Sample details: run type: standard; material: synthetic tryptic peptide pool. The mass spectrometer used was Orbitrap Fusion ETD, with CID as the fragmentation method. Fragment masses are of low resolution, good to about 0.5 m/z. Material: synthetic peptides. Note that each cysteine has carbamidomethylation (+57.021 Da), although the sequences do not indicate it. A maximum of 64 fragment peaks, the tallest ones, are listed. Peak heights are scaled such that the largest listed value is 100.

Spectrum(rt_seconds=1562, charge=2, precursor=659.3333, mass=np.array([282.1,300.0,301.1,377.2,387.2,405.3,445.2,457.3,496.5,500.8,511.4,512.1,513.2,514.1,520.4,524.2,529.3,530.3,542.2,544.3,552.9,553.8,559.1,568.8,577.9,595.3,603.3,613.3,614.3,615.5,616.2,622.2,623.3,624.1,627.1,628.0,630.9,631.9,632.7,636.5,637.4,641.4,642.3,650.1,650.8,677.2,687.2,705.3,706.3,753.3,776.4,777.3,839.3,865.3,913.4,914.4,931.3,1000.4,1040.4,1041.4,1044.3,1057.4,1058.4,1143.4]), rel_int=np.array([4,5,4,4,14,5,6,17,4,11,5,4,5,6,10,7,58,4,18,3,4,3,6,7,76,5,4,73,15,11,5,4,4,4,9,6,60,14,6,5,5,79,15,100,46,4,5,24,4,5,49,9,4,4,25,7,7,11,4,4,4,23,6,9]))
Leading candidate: YPGSHYPEIVR
Conf.: secure, 99%
Also possible: none
Modifications: none | Mass error: +0.5 ppm | Share of listed intensity explained: 63% | Cleavages seen: 9 of 10 | Measured neutral mass: 1316.652 Da
Annotated peaks: 300.0 b3-H2O, 377.2 a4, 387.2 y3, 457.3 y7^2 or b8-H2O^2, 500.8 y8^2, 514.1 a5, 520.4 y9-H2O^2, 524.2 b5-H2O, 529.3 y9^2, 542.2 b5, 577.9 y10^2, 595.3 y5-H2O, 613.3 y5, 614.3 y5 iso1, 650.1 p-H2O^2, 677.2 a6, 687.2 b6-H2O, 705.3 b6, 706.3 b6 iso1, 776.4 y6, 777.3 y6 iso1, 913.4 y7, 914.4 y7 iso1, 931.3 b8, 1000.4 y8, 1040.4 y9-NH3, 1044.3 b9, 1057.4 y9, 1058.4 y9 iso1, 1143.4 b10